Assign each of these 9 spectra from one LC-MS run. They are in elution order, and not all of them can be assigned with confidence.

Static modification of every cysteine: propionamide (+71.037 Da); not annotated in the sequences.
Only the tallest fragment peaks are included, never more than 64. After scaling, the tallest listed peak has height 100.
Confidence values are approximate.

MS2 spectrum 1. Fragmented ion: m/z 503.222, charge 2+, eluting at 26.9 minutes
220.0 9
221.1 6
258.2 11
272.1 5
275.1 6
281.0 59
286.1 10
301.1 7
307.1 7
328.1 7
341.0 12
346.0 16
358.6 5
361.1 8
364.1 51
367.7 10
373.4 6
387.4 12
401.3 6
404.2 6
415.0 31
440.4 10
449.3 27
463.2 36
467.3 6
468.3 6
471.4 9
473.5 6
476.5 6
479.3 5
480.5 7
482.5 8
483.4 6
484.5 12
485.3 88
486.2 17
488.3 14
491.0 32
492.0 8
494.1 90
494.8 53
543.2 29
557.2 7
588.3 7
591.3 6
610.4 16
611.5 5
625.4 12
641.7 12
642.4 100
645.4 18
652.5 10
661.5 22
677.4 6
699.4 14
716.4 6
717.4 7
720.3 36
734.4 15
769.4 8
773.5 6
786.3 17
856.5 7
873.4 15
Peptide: NWNQVGSSN
Confidence: 99%
Elemental formula: C41H60N14O16
Backbone bonds with an ion: 7 of 8
Assignments:
220.0: y2
301.1: b2
307.1: y3
364.1: y4
463.2: y5
494.1: prec-18(2+)
543.2: b4
591.3: y6
625.4: b5-17
642.4: b5
699.4: b6
769.4: b7-17
786.3: b7
873.4: b8

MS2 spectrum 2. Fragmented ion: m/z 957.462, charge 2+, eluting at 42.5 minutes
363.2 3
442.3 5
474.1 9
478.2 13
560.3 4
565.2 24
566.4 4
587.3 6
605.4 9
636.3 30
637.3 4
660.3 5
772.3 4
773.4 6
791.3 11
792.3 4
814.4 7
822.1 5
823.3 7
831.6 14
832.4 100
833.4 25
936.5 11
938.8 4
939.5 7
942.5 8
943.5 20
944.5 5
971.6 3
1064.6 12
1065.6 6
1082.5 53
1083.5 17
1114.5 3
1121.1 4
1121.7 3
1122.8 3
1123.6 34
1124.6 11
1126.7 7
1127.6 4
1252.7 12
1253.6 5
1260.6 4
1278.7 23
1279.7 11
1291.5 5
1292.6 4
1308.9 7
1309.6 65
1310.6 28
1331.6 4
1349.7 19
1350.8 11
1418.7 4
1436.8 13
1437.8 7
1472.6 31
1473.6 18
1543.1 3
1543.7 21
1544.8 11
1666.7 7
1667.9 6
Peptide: LSAVAYGEYQPVASN(deam)DTK
Confidence: 95%
Elemental formula: C84H128N20O31
Backbone bonds with an ion: 11 of 17
Assignments:
363.2: y3
442.3: b5
478.2: y4
565.2: y5
566.4: y5+i
587.3: b6-18
605.4: b6
636.3: y6
637.3: y6+i
772.3: y14(2+)
773.4: b8-18
791.3: b8
792.3: b8+i
814.4: y8-18
832.4: y8
833.4: y8+i
936.5: b9-18
942.5: y9-18
943.5: y9-17
944.5: y9-17+i
1064.6: b10-18
1082.5: b10
1083.5: b10+i
1123.6: y10
1124.6: y10+i
1252.7: y11
1253.6: y11+i
1260.6: b12-18
1278.7: b12
1279.7: b12+i
1291.5: y12-18
1309.6: y12
1310.6: y12+i
1331.6: b13-18
1349.7: b13
1350.8: b13+i
1418.7: b14-18
1436.8: b14
1437.8: b14+i
1472.6: y13
1473.6: y13+i
1543.7: y14
1544.8: y14+i
1666.7: b16
1667.9: b16+i

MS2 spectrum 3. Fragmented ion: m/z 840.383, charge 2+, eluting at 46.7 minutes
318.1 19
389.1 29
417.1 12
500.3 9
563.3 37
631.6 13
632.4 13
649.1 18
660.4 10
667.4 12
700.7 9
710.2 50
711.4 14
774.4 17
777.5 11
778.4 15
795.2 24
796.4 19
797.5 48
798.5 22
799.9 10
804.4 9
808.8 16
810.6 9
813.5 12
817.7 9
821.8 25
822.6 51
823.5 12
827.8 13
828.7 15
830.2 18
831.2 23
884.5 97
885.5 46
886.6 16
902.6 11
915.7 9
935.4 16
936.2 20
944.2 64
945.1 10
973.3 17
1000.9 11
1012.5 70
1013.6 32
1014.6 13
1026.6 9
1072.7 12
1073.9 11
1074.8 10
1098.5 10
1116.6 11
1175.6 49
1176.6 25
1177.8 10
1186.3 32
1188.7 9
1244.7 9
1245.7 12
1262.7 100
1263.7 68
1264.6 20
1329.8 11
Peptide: MEGVSYQSSFCTLR with an M+1 precursor
Confidence: 99%
Elemental formula: C71H111N19O24S2
Backbone bonds with an ion: 8 of 13
Assignments:
318.1: b3
389.1: y3 or a4
417.1: b4
563.3: y4
667.4: b6
710.2: y12(2+) or y5
774.4: y13(2+)
778.4: b7-17
795.2: b7
797.5: y6
798.5: y6+i
831.2: prec-18(2+)
884.5: y7
885.5: y7+i
1012.5: y8
1013.6: y8+i
1098.5: b10-18
1116.6: b10
1175.6: y9
1176.6: y9+i
1262.7: y10
1263.7: y10+i

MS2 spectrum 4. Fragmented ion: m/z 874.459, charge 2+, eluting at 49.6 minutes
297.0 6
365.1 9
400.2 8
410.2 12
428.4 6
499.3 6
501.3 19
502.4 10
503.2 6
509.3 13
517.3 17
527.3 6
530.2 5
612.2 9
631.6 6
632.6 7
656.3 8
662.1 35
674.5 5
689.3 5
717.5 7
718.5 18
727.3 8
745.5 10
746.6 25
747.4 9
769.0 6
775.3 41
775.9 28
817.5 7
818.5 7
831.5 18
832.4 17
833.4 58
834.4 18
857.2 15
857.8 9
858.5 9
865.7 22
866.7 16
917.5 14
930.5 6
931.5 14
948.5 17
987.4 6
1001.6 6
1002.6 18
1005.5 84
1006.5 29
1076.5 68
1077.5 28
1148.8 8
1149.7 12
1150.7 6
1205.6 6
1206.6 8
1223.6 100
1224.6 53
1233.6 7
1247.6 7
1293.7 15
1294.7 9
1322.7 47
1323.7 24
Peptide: VVGDDLFAVNTDPTKR with an M+1 precursor
Confidence: 60%
Other contenders: VVGDDLFAVN(deam)TDPTKR (30%)
A deamidated peptide is hard to tell from a heavier isotope of the unmodified one.
Assignments, assuming the first:
501.3: y4
631.6: y11(2+)
717.5: y6
718.5: a7
746.6: b7 or y13(2+)
775.3: y14(2+)
817.5: b8
831.5: y7
930.5: y8
1001.6: y9
1002.6: a10
1148.8: y10

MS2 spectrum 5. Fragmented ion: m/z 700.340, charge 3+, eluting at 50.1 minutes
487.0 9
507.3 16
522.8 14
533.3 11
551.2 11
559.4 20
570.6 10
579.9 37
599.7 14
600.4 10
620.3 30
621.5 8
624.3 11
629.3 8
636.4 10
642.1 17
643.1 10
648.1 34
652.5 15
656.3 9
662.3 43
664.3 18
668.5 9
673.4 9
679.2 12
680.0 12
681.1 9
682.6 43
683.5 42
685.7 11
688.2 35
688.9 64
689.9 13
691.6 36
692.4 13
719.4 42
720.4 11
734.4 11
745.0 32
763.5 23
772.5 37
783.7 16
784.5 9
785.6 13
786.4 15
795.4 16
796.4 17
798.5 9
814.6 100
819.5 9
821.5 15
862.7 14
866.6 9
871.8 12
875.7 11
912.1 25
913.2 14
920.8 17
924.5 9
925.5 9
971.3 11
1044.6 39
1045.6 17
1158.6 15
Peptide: DLKKEGWDTTEFDAISSR with an M+1 precursor
Confidence: 70%
Other contenders: another sequence or form (30%)
Assignments:
487.0: b8(2+)
533.3: y5
648.1: y6
652.5: b11(2+)
783.7: b13(2+)
795.4: y7
871.8: y15(2+)
875.7: b15(2+)
924.5: y8

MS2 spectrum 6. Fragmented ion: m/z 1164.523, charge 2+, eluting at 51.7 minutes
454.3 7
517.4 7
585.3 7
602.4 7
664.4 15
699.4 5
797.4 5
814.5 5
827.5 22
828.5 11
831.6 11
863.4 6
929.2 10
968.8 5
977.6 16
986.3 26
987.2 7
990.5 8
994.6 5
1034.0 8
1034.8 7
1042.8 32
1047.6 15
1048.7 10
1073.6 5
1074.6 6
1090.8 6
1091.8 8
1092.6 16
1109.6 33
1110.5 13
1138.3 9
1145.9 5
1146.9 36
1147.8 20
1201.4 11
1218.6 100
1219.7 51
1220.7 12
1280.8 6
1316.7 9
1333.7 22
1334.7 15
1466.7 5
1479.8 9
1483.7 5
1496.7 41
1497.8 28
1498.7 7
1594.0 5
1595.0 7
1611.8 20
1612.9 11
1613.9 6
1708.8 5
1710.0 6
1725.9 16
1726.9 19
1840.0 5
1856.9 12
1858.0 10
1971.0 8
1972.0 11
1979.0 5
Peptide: SGVLNMNDYDGNGYYFNAGKK with an M+1 precursor
Confidence: 99%
Elemental formula: C102H147N27O34S
Backbone bonds with an ion: 13 of 20
Assignments:
454.3: b5-17
517.4: y5
585.3: b6-17
602.4: b6
664.4: y6
699.4: b7-17
814.5: b8-17
827.5: y7
828.5: y7+i
831.6: b8
863.4: y15(2+)
929.2: y16(2+)
977.6: b9-17
986.3: y17(2+)
990.5: y8
994.6: b9
1042.8: y18(2+)
1047.6: y9
1048.7: y9+i
1109.6: b10
1110.5: b10+i
1218.6: y11
1219.7: y11+i
1280.8: b12
1316.7: y12-17
1333.7: y12
1334.7: y12+i
1479.8: y13-17
1483.7: b14-17
1496.7: y13
1497.8: y13+i
1611.8: y14
1612.9: y14+i
1708.8: y15-17
1710.0: y15-17+i
1725.9: y15
1726.9: y15+i
1840.0: y16-17
1856.9: y16
1858.0: y16+i
1971.0: y17
1972.0: y17+i
1979.0: b18-17

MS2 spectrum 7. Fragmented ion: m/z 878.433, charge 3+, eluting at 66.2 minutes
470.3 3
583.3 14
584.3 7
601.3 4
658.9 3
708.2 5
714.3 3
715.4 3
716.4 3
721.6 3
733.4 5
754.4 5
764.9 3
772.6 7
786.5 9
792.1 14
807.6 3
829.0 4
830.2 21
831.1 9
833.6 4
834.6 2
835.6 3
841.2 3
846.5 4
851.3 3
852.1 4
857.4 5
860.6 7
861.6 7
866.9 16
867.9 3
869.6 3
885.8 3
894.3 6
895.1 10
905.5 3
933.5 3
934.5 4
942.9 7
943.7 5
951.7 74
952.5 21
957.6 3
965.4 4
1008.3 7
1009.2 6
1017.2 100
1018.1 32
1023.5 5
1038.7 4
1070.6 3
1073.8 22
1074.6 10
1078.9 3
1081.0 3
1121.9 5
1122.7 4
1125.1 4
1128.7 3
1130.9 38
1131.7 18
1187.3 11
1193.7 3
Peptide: EMINLMNEN(deam)NLTELEIEKEGLR
Confidence: 45%
Other contenders: EMINLMNENN(deam)LTELEIEKEGLR (45%)
The fragments leave the site open.
Assignments, assuming the first:
583.3: b5-18
601.3: b5
658.9: y11(2+)
792.1: y20(3+)
830.2: y14(2+)
846.5: b7
951.7: y16(2+)
1017.2: y17(2+)
1073.8: y18(2+)
1130.9: y19(2+)
1187.3: y20(2+)

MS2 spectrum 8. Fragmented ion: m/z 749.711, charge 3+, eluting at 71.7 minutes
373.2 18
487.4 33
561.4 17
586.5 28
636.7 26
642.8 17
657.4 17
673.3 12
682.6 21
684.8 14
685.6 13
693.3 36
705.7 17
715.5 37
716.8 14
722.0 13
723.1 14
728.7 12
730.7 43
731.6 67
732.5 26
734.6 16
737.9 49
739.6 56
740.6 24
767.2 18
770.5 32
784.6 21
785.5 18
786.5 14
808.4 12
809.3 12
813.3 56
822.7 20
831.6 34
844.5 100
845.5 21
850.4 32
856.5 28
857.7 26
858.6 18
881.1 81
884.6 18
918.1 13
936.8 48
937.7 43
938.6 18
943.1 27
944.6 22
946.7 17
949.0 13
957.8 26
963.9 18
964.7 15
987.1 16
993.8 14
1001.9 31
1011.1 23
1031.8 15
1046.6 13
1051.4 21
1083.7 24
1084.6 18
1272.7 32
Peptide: IIEGPFLNFN(deam)GSIEEVNPEK
Confidence: 95%
Elemental formula: C102H155N23O34
Backbone bonds with an ion: 13 of 19
Assignments:
373.2: y3
487.4: y4
586.5: y5
657.4: b6
682.6: y12(2+)
715.5: y6
739.6: y13(2+)
767.2: b14(2+)
770.5: b7
822.7: b15-18(2+)
831.6: b15(2+)
844.5: y7
845.5: y7+i
881.1: b16(2+)
884.6: b8
918.1: y16(2+)
946.7: y17(2+)
1011.1: y18(2+)
1031.8: b9
1051.4: b19(2+)
1083.7: y10-18
1084.6: y10-18+i
1272.7: b12-18

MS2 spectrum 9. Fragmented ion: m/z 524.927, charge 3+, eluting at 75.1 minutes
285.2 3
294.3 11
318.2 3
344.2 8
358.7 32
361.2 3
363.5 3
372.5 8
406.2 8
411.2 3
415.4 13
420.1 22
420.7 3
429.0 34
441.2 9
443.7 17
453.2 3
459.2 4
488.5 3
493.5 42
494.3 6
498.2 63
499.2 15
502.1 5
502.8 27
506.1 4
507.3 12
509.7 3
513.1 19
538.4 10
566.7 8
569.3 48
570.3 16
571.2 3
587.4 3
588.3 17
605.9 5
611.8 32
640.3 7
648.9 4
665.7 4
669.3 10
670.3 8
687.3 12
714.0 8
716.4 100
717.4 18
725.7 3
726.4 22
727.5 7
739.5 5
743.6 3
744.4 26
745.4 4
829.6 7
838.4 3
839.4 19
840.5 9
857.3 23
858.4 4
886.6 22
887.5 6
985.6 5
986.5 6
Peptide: ESNN(deam)AAVGIFAGFFK
Confidence: 50%
Other contenders: ESN(deam)NAAVGIFAGFFK (45%)
The fragments leave the site open.
Assignments, assuming the first:
294.3: y2
344.2: b7(2+)
358.7: y6(2+)
372.5: b8(2+)
415.4: y7(2+)
429.0: b9(2+)
441.2: y3
443.7: y8(2+)
493.5: y9(2+)
498.2: y4
502.8: b10(2+)
538.4: b11(2+)
569.3: y5
570.3: y5+i
588.3: b6
669.3: b7-18
687.3: b7
716.4: y6
717.4: y6+i
726.4: b8-18
727.5: b8-18+i
744.4: b8
745.4: b8+i
829.6: y7
839.4: b9-18
840.5: b9-18+i
857.3: b9
858.4: b9+i
886.6: y8
887.5: y8+i
985.6: y9
986.5: b10-18

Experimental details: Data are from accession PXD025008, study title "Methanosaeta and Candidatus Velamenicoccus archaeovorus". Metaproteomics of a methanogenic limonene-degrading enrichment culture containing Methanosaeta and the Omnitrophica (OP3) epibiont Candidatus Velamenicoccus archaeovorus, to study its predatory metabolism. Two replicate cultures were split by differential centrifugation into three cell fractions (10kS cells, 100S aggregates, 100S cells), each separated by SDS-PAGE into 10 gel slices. Conditions of this sample: run type: fraction series; organism: Methanosaeta and Candidatus Velamenicoccus archaeovorus (enrichment culture); material: cells; medium: methanogenic medium with limonene as carbon source; extract: 10 000 S pellet (10kS cells); fraction: gel slice 10. The protease here was trypsin. MS instrument: LTQ Orbitrap Velos | fragmentation: CID. Low-resolution MS/MS; allow 0.5 m/z on fragment masses.